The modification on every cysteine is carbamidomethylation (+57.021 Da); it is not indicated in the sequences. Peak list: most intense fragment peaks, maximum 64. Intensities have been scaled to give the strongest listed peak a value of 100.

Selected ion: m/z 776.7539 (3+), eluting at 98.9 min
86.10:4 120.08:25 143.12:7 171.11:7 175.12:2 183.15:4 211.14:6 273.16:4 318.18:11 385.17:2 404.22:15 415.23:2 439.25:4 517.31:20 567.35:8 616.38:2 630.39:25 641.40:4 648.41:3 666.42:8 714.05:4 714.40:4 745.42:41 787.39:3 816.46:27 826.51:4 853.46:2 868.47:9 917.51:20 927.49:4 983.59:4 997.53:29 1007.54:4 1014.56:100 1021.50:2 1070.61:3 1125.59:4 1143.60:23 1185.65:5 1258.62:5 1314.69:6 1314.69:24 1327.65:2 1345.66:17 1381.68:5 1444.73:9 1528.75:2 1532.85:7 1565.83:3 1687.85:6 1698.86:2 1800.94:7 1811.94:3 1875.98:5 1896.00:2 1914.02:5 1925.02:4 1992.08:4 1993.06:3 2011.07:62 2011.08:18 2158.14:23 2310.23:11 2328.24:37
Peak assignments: {"L/I immonium": 86.10, "F immonium": 120.08, "a2": 143.12, "b2": 171.11, "y1": 175.12, "internal PL-28": 183.15, "internal PL": 211.14, "b3": 318.18, "internal PTAD": 385.17, "y3": 404.22, "b4": 415.23, "internal PLLD": 439.25, "y4": 517.31, "internal PLLDK": 567.35, "y5": 630.39, "b6": 641.40, "internal PLLDKV": 666.42, "y6": 745.42, "y7": 816.46, "y8": 917.51, "b9": 983.59, "y9-17": 997.53, "y9": 1014.56, "y10-18": 1125.59, "y10": 1143.60, "b11": 1185.65, "y11": 1258.62, "b12": 1314.69, "y12-18": 1327.65, "y12": 1345.66, "y13": 1444.73, "b15-18": 1565.83, "y15": 1687.85, "b16": 1698.86, "y16": 1800.94, "b17": 1811.94, "y17-18": 1896.00, "y17": 1914.02, "b18": 1925.02, "y18-18": 1993.06, "y18": 2011.08, "y19": 2158.14, "p": 2328.24}
Possible sequences:
1. GIFPLLDKVSDEPTADLLTQR [50%]
2. GLFPLLDKVSDEPTADLLTQR [50%]
Mass alone cannot separate the I and L versions.

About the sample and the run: The sample comes from Pseudomonas fluorescens. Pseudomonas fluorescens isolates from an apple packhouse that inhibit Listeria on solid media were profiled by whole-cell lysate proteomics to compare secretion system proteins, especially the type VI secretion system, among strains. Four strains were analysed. Sample details: material: cells; medium: BHI broth; time: 24 h growth; extract: whole-cell lysate, tryptic digest. Protein cleavage by trypsin. Spectra were acquired on TripleTOF 6600.